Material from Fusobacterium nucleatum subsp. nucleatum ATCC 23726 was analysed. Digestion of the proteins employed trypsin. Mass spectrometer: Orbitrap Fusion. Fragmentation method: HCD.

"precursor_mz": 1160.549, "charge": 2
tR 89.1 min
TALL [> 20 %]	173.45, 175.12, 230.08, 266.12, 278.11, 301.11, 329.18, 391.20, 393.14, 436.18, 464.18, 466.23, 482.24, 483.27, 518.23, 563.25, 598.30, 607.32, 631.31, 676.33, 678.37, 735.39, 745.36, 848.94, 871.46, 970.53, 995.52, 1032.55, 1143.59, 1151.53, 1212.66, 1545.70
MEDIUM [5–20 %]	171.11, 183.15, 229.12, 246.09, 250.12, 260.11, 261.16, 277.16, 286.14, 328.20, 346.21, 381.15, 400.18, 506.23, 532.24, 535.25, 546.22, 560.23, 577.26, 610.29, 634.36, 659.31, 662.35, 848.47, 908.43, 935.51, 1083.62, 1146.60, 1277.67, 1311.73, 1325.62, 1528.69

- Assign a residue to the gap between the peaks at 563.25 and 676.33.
  The separation is 113.08, consistent with leucine or isoleucine (L/I) at residue mass 113.08.

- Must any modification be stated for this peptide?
  Yes. The peptide carries the following: deamidation on N16.

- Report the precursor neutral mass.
  Using (m/z − 1.00728) × 2, the mass is 2319.083 Da.

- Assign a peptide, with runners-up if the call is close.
  VADNYLVSTTANYYFN(+0.98)HQAK [0.99]

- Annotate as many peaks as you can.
  y4	483.27
y5	598.30
p-H2O^2	1151.53
b5	563.25
internal NYL	391.20
internal DNY	393.14
internal ADNY	464.18
y6	745.36
b6	676.33
y13	1545.70
internal ADN	301.11
y3-NH3	329.18
a5	535.25
y7	908.43
b6-NH3	659.31
internal DNYL	506.23
b5-NH3	546.22
y3	346.21
internal N(+0.98)HQ	381.15
b2	171.11
b4	400.18
b3	286.14
y3-H2O	328.20